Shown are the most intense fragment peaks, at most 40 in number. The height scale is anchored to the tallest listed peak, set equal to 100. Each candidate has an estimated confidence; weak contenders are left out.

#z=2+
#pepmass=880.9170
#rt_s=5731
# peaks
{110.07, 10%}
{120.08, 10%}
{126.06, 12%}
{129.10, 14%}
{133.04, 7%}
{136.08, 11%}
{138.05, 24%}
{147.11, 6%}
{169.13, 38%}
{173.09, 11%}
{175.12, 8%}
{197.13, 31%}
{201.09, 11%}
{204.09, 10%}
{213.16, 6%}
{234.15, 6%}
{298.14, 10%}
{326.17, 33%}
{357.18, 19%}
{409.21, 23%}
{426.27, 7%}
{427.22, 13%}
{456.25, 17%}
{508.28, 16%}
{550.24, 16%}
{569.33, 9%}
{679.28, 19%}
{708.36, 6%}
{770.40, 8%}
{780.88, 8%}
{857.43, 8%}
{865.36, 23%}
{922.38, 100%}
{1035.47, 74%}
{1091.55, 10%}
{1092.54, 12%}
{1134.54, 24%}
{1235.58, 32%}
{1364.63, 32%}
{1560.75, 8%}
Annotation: 175.12 [y1], 550.24 [y4], 679.28 [y5], 865.36 [y6], 922.38 [y7], 1035.47 [y8], 1134.54 [y9], 1235.58 [y10], 1364.63 [y11], 1560.75 [y13], 780.88 [y13²⁺], 201.09 [b2], 298.14 [b3], 708.36 [b7-H2O], 173.09 [a2], 169.13 [int(PV-CO)], 197.13 [int(PV)], 213.16 [int(VL)], 326.17 [int(EPV)], 427.22 [int(PVET)], 133.04 [Imm-C(cam)]
Putative IDs:
1) AEPVETVLGWETC(cam)NR - very high, 99%
Modified residues: carbamidomethylation on C13 | Chemical formula: C75H117N21O26S | Explained intensity: 69% | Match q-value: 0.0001 | Protein: Phospholipid scramblase (PLSCR3, Q1RMW0) | Residues: 99-113 | Taxon: Bos taurus | Observed mass: 1759.819 Da | Residues whose order the peaks leave open: A1-E2, T12-N14

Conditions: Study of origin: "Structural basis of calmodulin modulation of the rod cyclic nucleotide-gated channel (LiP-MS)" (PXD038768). Sample from Bos taurus. The sample: material: rod outer segment membranes. Digestion was done with trypsin. The instrument in this experiment was Orbitrap Exploris 480; ions were fragmented by HCD.